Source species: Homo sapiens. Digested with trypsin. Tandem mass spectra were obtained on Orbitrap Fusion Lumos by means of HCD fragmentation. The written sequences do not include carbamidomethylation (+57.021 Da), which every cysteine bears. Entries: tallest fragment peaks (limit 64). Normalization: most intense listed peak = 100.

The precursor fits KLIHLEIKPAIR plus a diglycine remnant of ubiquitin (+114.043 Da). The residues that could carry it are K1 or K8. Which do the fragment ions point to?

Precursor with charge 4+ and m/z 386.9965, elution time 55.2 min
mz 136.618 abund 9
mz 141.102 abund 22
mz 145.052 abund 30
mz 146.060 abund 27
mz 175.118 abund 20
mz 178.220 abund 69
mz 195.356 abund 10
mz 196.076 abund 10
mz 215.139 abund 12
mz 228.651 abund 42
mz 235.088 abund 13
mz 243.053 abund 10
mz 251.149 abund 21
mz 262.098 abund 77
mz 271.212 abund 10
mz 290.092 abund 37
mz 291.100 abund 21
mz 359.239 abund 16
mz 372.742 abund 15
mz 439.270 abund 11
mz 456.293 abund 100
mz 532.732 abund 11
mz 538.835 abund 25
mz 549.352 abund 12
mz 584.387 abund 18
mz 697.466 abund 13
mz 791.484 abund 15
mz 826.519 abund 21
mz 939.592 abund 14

The observation of y9++ at 538.835, y5+ at 584.387 and y7+ at 826.519 is consistent with K1 and inconsistent with K8. The site is K1, and the peptide is written K[GG]LIHLEIKPAIR.

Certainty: 99%
Matched peaks:
| m/z | ion |
|---|---|
| 175.118 | y1+ |
| 228.651 | y4++ |
| 359.239 | y3+ |
| 439.270 | y4-NH3+ |
| 456.293 | y4+ |
| 538.835 | y9++ |
| 584.387 | y5+ |
| 697.466 | y6+ |
| 826.519 | y7+ |
| 939.592 | y8+ |